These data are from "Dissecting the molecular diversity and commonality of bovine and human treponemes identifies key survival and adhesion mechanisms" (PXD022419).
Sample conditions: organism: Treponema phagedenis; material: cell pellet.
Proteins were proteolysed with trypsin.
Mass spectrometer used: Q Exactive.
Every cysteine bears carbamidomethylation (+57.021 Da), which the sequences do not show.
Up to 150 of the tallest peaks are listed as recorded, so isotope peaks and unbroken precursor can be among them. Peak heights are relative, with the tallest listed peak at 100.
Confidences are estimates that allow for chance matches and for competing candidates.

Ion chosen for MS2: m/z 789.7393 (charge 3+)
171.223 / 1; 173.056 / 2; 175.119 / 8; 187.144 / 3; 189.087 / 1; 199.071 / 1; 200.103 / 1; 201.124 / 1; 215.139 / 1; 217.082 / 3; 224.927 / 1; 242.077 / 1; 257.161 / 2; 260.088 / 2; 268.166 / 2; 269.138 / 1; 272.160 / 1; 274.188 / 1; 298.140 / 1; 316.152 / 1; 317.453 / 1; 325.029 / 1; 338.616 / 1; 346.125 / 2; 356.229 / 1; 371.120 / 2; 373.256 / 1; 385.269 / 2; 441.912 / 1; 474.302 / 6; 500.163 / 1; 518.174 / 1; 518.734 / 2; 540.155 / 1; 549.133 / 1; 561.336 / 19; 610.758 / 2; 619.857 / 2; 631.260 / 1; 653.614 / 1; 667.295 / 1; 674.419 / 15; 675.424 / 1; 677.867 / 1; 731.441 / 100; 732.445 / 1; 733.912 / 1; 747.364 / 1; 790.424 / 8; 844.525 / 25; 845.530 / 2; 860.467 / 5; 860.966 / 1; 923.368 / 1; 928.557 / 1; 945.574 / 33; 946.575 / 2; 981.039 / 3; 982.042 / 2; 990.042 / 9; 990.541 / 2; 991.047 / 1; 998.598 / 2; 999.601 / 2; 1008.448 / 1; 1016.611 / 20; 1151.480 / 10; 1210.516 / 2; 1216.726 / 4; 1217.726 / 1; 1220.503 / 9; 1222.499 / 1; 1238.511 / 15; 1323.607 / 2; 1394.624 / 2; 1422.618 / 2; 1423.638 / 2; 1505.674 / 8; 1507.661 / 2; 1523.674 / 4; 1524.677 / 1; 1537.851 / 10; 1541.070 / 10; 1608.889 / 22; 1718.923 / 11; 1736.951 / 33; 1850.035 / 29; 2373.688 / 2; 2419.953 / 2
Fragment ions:
175.119	y1 +R
274.188	y2 +V
373.256	y3 +V
474.302	y4 +T
561.336	y5 +S
674.419	y6 +L
731.441	y7 +G
844.525	y8 +I
945.574	y9 +T
1016.611	y10 +A
1216.726	y12 +SL
733.912	y14^2 +LD[Cation:Na]
1537.851	y15 +A
1608.889	y16 +A
1736.951	y17 +Q
1850.035	y18 +I
990.042	y19^2 +E
173.056	b2 +GD
260.088	b3 +S
518.174	b5 +EE
631.260	b6 +I
1151.480	b11
1238.511	b12 +S
1523.674	b15 +LAT
257.161	y2-NH3
356.229	y3-NH3
998.598	y10-H2O
860.467	y17-NH3^2
981.039	y19-H2O^2
242.077	b3-H2O
371.120	b4-H2O
500.163	b5-H2O
1220.503	b12-H2O
1505.674	b15-H2O
1210.516	a12
187.144	internal TI-CO
189.087	internal ST
199.071	internal SE-H2O
200.103	internal QA
201.124	internal SL
215.139	internal TI
217.082	internal SE
272.160	internal SLA
346.125	internal SEE
675.424	y6 M+1
732.445	y7 M+1
845.530	y8 M+1
860.966	y17-NH3^2 M+1
946.575	y9 M+1
990.541	y19^2 M+1
991.047	y19^2 M+2
999.601	y10-H2O M+1
1217.726	y12 M+1
1524.677	b15 M+1
Rank 1: GDSEEIQAALDSLATIGLSTVVR and a sodium ion in place of a proton (+21.982 Da), position not fixed by the fragments, 0.90
From protein: HEAT repeat domain-containing protein (FUT82_09015, A0A0B7GSG4); Protein positions: 83-105; Measured neutral mass: 2366.196 Da